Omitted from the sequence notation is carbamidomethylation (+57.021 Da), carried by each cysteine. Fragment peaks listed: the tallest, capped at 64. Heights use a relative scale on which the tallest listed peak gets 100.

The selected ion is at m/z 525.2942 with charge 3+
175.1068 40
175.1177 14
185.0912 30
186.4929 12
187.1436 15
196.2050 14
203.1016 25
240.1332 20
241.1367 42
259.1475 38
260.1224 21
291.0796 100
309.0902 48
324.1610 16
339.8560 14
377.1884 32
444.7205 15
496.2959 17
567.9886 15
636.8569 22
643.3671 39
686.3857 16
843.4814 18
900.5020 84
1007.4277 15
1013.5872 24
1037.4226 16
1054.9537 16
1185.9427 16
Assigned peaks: 175.1177 = y1 +R | 496.2959 = y4 +AHL | 643.3671 = y5 +F | 843.4814 = y7 +SI | 900.5020 = y8 +G | 1013.5872 = y9 +I | 636.8569 = y12²⁺ +SAT | 686.3857 = y13²⁺ +V | 203.1016 = b2 +TT | 185.0912 = b2-H2O | 175.1068 = a2 | 260.1224 = internal-SAT
Proposed peptide: TTVSATIGSIFAHLR
Chance of being right: 0.99
Formula: C70H116N20O21; Error: -1.0 ppm; Matched intensity: 44%; Bonds covered: 8 of 14; From protein: CobQ/CobB/MinD/ParA nucleotide binding domain-containing protein (MSMEG_0053, A0QNI4); Residues: 223-237; Species: Mycolicibacterium smegmatis; Measured neutral mass: 1572.861 Da

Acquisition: Source species: Mycolicibacterium smegmatis. Experimental condition: material: cells; genotype: ApeB-FLAG; treatment: anhydrotetracycline induction; dose: 10 ng/mL anhydrotetracycline; time: stationary phase (24 h); medium: Middlebrook 7H9 with 0.2% glycerol and 0.05% Tween 80; extract: anti-FLAG immunoprecipitation eluate. The digestion used trypsin. Instrument: Orbitrap Fusion Lumos (fragmentation by HCD).